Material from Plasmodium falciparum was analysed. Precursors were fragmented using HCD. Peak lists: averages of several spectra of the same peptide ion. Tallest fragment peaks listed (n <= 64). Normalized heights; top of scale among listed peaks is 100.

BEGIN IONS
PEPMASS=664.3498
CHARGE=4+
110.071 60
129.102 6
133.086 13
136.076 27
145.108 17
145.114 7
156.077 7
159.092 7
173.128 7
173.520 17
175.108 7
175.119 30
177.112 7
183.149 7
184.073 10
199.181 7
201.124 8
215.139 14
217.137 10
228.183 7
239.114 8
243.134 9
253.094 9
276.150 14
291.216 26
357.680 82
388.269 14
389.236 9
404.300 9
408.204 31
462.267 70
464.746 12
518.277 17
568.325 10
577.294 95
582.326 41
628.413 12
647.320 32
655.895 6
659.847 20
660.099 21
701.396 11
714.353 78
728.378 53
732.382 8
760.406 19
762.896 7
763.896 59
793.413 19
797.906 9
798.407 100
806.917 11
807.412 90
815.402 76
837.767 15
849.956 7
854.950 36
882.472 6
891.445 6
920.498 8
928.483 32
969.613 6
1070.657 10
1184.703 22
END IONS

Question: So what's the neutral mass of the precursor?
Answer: The neutral mass is 2653.370 Da, from (m/z − 1.00728) × 4.

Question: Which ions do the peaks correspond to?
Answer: Imm-H (110.071) | Imm-Y (136.076) | whole tag (145.108) | int. SI-CO (173.128) | y1+ (175.119) | int. SI (201.124) | int. LT (215.139) | int. TH (239.114) | int. LE (243.134) | int. HD (253.094) | b1+ (276.150) | y6++ (357.680) | b2+ (389.236) | y7++ (408.204) | y4+ (462.267) | y8++ (464.746) | b3+ (518.277) | y5+ (577.294) | b7++ (582.326) | b4+ (647.320) | p-H2O++++ (659.847) | p-NH3++++ (660.099) | y6+ (714.353) | b9++ (728.378) | b5+ (760.406) | b10++ (763.896) | b11-H2O++ (798.407) | b11++ (807.412) | y7+ (815.402) | b12-H2O++ (854.950) | y14++ (882.472) | b6+ (891.445) | b13++ (920.498) | y8+ (928.483)

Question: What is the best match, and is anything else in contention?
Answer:
* [+144.1021]-MLEEIMK[+144.1021]YEASILTHDSSIR | 0.99

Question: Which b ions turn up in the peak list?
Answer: b1, b2, b3, b4, b5, b6, b7, b9, b10, b11 and b13.

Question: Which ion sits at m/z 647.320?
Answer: m/z 647.320 represents b4+, namely the first 4 residues (MLEE), charge 1+.

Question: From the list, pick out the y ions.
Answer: y1, y4, y5, y6, y7, y8 and y14.